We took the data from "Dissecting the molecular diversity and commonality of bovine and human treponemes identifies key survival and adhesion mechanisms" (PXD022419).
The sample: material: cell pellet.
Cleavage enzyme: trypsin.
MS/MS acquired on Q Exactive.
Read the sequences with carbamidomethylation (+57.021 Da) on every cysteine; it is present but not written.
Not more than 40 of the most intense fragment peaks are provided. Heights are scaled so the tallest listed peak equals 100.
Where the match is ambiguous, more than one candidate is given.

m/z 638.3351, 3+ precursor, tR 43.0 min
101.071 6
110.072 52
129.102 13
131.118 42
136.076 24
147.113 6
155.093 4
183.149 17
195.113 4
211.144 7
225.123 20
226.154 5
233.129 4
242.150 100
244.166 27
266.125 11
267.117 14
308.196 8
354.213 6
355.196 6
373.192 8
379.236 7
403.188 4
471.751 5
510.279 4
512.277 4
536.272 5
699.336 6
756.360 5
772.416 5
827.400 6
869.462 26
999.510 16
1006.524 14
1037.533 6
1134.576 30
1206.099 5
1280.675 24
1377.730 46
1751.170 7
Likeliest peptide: LQMYPPLAGPAGAHHQPK
Estimated confidence: 90%
Matched intensity: 69% | Backbone bonds with an ion: 8 of 17 | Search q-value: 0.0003 | Precursor neutral mass: 1911.983 Da | Order not shown by the fragments: L1-Q2, P6-A8, P10-Q16
Annotation: 101.071 [imm. Q] | 110.072 [imm. H] | 129.102 [y1-H2O+] | 136.076 [imm. Y] | 147.113 [y1+] | 183.149 [int PL-CO] | 195.113 [int PP] | 211.144 [int PL] | 225.123 [b2-NH3+] | 226.154 [y2-H2O+] | 242.150 [b2+] | 244.166 [y2+] | 266.125 [int HQ] | 308.196 [int PPL] | 354.213 [y3-H2O+] | 355.196 [y3-NH3+] | 373.192 [b3+] | 379.236 [int PPLA] | 471.751 [y9++] | 999.510 [y10+] | 1280.675 [y13+] | 1377.730 [y14+]